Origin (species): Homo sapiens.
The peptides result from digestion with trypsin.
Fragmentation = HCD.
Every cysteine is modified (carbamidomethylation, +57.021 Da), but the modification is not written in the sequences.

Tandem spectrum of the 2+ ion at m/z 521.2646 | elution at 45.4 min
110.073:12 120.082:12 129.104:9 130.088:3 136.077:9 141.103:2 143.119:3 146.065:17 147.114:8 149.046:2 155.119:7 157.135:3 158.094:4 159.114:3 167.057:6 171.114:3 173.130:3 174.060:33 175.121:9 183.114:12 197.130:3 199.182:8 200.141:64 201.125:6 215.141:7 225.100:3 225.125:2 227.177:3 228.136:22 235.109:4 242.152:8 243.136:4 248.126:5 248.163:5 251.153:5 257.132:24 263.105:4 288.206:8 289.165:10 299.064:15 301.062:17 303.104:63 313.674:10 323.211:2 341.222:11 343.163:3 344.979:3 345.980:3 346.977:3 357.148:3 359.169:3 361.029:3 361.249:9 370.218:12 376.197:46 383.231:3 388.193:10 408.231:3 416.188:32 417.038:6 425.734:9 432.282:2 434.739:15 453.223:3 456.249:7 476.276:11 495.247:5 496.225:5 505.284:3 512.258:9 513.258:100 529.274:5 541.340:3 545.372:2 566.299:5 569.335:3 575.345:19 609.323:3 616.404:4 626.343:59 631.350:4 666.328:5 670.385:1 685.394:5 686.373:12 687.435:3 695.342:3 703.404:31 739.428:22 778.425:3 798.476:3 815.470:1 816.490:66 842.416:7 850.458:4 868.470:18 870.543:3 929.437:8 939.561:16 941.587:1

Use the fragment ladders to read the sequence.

A neutral mass of 1040.515 Da follows from the precursor at m/z 521.2646 with charge 2+.

Here is the y series, read from the C-terminus and starting from water plus a proton (19.018):
y1 175.121: +156.103 = R
y 289.165: +114.044 = tentatively N, or G + G
y 376.197: +87.032 = S
y 513.258: +137.061 = H
y 626.343: +113.085 = L/I
y 739.428: +113.085 = L/I
y 868.470: +129.042 = E
The whole peptide (MH+) lies 173.05 above the last y ion, matching M with the terminal +42.01

b ladder from the N-terminus, baseline proton = 1.007:
b1 174.060: +173.053 = M with the terminal +42.01
b2 303.104: +129.044 = E
b3 416.188: +113.084 = L/I
b4 529.274: +113.086 = L/I
b5 666.328: +137.054 = H

These steps get as far as [Acetyl]-MELLHS[114.044]R, leaving the gaps open. I and L are not distinguished.

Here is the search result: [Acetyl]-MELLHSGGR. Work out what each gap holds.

114.044 = GG (calculated 114.043)
Total: 1040.507 Da calculated, 1040.515 Da from the precursor.

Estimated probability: 0.99
Interpreted peaks: 110.073: immonium H, 146.065: a1, 158.094: y1-NH3, 174.060: b1, 175.121: y1, 199.182: internal-LL-CO, 215.141: internal-EL-CO, 225.100: internal-HS, 225.125: internal-EL-H2O, 227.177: internal-LL, 243.136: internal-EL, 248.126: y5-H2O^2, 251.153: internal-LH, 257.132: y5^2, 289.165: y3, 303.104: b2, 313.674: y6^2, 359.169: y4-NH3, 370.218: y7^2, 376.197: y4, 388.193: a3, 416.188: b3, 425.734: y8-H2O^2, 434.739: y8^2, 495.247: y5-H2O, 512.258: precursor-H2O^2, 513.258: y5, 529.274: b4, 626.343: y6, 666.328: b5, 739.428: y7, 850.458: y8-H2O, 868.470: y8